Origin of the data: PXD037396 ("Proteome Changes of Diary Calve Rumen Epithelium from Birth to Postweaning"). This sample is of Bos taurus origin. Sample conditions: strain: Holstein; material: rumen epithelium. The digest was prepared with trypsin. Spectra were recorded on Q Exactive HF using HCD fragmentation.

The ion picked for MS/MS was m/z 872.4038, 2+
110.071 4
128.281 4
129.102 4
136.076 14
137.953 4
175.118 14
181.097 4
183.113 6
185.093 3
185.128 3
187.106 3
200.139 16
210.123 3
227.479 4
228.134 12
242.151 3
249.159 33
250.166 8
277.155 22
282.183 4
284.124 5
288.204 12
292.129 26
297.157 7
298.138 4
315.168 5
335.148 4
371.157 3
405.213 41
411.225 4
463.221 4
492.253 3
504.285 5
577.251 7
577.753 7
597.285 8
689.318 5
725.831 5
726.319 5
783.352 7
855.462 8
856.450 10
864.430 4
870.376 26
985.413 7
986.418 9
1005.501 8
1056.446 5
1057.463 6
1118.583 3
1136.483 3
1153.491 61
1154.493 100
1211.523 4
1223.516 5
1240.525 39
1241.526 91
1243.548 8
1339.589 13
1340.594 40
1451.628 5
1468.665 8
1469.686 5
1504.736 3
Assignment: LYQVSPADSGEYVC[Carbamidomethyl]R
Conf.: 99%
Elemental formula: C75H114N20O26S; Monoisotopic mass: 1742.7934 Da; Residues the ladder does not order: L1-Y2, Y12-V13
Fragment matches: 175.118: y1; 335.148: y2; 597.285: y4; 726.319: y5; 783.352: y6; 870.376: y7; 985.413: y8; 1056.446: y9; 1153.491: y10; 577.251: y10²⁺; 1240.525: y11; 1339.589: y12; 277.155: b2; 405.213: b3; 504.285: b4; 1136.483: y10-NH3; 1223.516: y11-NH3; 725.831: y13-NH3²⁺; 249.159: a2; 185.093: int. SP; 187.106: int. VS; 200.139: int. QV-CO; 228.134: int. QV; 284.124: int. PAD; 292.129: int. YQ; 297.157: int. QVS-H2O; 315.168: int. QVS; 371.157: int. SPAD; 136.076: immonium Y; 577.753: y10²⁺+i